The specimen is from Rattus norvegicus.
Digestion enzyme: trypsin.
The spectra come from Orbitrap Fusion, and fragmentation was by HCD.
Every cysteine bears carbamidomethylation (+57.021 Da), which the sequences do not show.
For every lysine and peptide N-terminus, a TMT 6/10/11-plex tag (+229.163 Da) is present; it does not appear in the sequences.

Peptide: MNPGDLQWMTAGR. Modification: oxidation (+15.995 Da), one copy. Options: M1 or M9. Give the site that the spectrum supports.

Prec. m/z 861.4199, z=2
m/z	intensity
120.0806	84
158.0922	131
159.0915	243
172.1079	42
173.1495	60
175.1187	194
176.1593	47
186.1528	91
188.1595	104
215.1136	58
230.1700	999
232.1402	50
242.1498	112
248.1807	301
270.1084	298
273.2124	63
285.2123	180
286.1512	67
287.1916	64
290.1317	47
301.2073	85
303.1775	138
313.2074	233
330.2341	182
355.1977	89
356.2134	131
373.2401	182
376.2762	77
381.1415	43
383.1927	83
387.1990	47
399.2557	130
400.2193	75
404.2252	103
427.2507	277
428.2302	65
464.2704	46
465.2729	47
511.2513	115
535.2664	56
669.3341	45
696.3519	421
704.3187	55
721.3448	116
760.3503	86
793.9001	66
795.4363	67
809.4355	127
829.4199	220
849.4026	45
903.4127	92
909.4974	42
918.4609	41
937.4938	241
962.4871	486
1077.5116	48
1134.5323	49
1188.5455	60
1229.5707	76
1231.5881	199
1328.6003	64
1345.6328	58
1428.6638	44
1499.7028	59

The location is M1: M(ox)NPGDLQWMTAGR. Evidence: y6 at 721.3448, y8 at 962.4871 and y11 at 1231.5881. Fits M1. Does not fit M9.

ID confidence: almost certain
Peaks accounted for:
y1-17: 158.0922
imm. W: 159.0915
y1: 175.1187
y2-17: 215.1136
intact tag: 230.1700
y2: 232.1402
int. PGD: 270.1084
y3-17: 286.1512
y3: 303.1775
int. PGDL: 383.1927
y4-17: 387.1990
y4: 404.2252
b2-64: 427.2507
int. LQW: 428.2302
int. PGDLQ: 511.2513
y5: 535.2664
b5-64: 696.3519
y6-17: 704.3187
y6: 721.3448
b5: 760.3503
b6-64: 809.4355
precursor-64(2+): 829.4199
y7: 849.4026
b7-64: 937.4938
y8: 962.4871
y9: 1077.5116
y10: 1134.5323
y11: 1231.5881
y12-17: 1328.6003
y12: 1345.6328